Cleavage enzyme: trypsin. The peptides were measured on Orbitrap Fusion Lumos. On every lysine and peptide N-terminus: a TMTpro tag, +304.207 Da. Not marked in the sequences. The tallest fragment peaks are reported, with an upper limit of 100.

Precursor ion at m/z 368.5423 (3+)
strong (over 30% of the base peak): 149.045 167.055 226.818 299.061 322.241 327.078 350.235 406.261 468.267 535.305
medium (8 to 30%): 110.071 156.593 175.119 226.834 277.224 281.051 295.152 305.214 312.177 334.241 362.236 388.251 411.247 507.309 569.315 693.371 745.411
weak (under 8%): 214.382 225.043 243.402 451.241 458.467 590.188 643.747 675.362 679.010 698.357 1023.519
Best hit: TETGVHR
Assignment confidence: 99%
PTMs: only the fixed ones | Mass error: -0.4 ppm | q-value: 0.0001 | Observed mass: 1102.605 Da
What each peak is:
Imm-H	110.071
y2(2+)	156.593
y1	175.119
y2-NH3	295.152
cleaved tag	305.214
y2	312.177
b1	406.261
y3	411.247
y4-NH3	451.241
y4	468.267
a2	507.309
b2	535.305
y5	569.315
b4-H2O	675.362
b4	693.371
y6	698.357